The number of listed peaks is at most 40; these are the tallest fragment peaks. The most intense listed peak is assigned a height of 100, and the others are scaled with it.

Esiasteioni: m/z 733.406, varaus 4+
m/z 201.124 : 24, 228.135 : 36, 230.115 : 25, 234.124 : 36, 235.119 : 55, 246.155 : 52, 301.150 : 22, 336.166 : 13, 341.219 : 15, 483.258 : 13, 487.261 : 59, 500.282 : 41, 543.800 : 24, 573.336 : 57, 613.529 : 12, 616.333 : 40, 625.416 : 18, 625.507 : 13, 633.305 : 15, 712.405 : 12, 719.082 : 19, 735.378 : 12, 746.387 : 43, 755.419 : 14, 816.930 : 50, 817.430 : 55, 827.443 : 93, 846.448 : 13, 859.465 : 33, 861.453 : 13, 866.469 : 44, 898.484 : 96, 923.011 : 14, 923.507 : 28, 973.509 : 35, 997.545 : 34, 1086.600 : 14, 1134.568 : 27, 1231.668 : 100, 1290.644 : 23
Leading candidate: NFKQDLINLLVTQATPHVAPVMPLDR 90%
Modified residues: none
Formula: C132H216N36O37S
Monoisotopic mass: 2929.5848 Da
Bond coverage: 12 of 25
Protein: GPI inositol-deacylase (Pgap1, Q3UUQ7)
Species: Mus musculus
Order not fixed by the main ion series: N1-D5, T12-T15, P16-H17, P20-M22, P23-R26
Peaks accounted for: int(VT) (201.124), int(IN) (228.135), int(TQ) (230.115), a2 (234.124), int(PH) (235.119), int(TQA) (301.150), int(TPH) (336.166), int(LIN) (341.219), y4-17 (483.258), b8^2 (487.261), y4 (500.282), b9^2 (543.800), y11^2 (616.333), b5 (633.305), b6 (746.387), b13-18^2 (755.419), y15^2 (816.930), y15^2 M+1 (817.430), y7 (827.443), b7 (859.465), y16^2 (866.469), y8 (898.484), y17^2 (923.011), y17^2 M+1 (923.507), b8 (973.509), y9 (997.545), b9 (1086.600), y11 (1231.668)

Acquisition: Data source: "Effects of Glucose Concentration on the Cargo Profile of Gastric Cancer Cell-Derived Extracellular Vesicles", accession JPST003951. The sample was sourced from Mus musculus. Sample conditions: strain: GAN-KP gastric cancer cells; material: extracellular vesicles from conditioned medium. The digesting enzyme was trypsin. The measurements were made on Q Exactive.